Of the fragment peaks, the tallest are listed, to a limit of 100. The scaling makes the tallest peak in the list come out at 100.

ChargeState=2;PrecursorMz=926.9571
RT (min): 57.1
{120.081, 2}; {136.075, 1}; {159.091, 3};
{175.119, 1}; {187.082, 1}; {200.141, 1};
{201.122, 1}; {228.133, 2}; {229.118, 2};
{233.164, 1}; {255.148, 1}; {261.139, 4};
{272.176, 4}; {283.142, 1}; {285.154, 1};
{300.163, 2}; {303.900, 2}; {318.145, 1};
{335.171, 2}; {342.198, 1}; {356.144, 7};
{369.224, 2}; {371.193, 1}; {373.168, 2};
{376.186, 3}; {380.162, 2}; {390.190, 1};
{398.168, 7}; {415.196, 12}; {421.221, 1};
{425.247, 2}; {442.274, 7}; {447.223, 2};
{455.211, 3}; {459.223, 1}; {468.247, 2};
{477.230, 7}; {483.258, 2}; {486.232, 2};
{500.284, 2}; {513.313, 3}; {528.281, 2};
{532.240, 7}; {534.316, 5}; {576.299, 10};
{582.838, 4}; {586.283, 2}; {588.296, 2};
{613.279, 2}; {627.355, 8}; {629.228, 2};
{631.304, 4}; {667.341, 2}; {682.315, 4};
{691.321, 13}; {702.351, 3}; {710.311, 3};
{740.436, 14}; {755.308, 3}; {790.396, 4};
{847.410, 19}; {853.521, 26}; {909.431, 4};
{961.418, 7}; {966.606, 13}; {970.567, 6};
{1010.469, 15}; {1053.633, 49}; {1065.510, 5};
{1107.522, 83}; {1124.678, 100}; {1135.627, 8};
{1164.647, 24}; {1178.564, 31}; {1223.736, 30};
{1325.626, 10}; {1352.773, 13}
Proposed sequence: WLDLFAPYGVDVSQDK
Conf.: very strong, 99%
PTMs: none; Calculated monoisotopic mass: 1851.9043 Da; Mass error: -2.5 ppm; Backbone bonds with an ion: 10 of 15; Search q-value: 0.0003; From protein: Uncharacterized protein (PPAR00522_LOCUS1068, A0A7S0UJR2); Location: 292-307; Measured neutral mass: 1851.900 Da; Residues the ladder does not order: W1-D3, S13-K16
Ions assigned: immonium F (120.081), immonium Y (136.075), immonium W (159.091), a2 (272.176), internal-PYG (318.145), internal-GVDV (371.193), y3-NH3 (373.168), internal-DLF (376.186), b3 (415.196), internal-DLFA (447.223), y4-H2O (459.223), y4 (477.230), a4 (500.284), b4 (528.281), internal-PYGVD (532.240), y5 (576.299), internal-PYGVDV (631.304), y6 (691.321), y7 (790.396), y8 (847.410), y9 (1010.469), y10 (1107.522), y11 (1178.564), y12 (1325.626)
Apparently also in the isolation window: GESPEEVASILLNAPGLR, 2+, precursor 926.50. Ions: y1 (175.119), y4 (442.274), y5 (513.313), y6 (627.355), y7 (740.436), y8 (853.521), y9 (966.606), y10 (1053.633), y11 (1124.678), y12 (1223.736)

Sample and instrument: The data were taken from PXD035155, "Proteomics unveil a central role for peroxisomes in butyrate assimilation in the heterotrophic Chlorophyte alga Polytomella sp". Source organism: Polytomella sp. SAG 198.80. Digestion enzyme: trypsin. The data come from Q Exactive HF.